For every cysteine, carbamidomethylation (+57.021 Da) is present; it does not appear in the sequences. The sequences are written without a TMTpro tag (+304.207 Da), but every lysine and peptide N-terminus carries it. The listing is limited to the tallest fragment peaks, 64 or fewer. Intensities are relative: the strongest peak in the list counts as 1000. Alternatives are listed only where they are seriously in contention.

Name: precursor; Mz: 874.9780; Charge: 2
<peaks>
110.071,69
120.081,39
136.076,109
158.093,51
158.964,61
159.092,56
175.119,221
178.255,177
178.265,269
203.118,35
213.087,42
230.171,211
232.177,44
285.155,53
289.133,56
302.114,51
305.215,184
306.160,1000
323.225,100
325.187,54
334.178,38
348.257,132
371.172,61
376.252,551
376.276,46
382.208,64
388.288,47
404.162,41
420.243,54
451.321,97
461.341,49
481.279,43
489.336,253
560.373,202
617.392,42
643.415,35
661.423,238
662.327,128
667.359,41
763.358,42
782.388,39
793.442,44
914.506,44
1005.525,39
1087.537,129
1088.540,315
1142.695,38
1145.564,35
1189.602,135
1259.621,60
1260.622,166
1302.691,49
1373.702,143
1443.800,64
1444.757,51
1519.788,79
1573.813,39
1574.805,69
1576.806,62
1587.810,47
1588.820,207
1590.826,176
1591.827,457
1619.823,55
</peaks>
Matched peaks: 175.119 y1; 306.160 y2; 763.358 y6; 1088.540 y9; 1260.622 y11; 1373.702 y12; 376.252 b1; 489.336 b2; 560.373 b3; 661.423 b4; 1142.695 b9; 1443.800 b11; 1574.805 b12; 158.093 y1-NH3; 289.133 y2-NH3; 404.162 y3-NH3; 643.415 b4-H2O; 348.257 a1; 461.341 a2; 302.114 int WD; 159.092 imm W; 305.215 tag ion
Possible identities:
#1 AIATPVQ[Deamidated]GVWDMR [0.50]
#2 AIATPVQGVWDMR isolated at M+1 [0.35]
Either deamidation, or the instrument picked a heavier isotope.
Taxon: Mus musculus

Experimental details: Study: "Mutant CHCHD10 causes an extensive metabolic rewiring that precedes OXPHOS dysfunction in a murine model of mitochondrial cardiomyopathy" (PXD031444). This sample is of Mus musculus origin. Digest: trypsin. Run on Orbitrap Fusion Lumos, fragmented with HCD.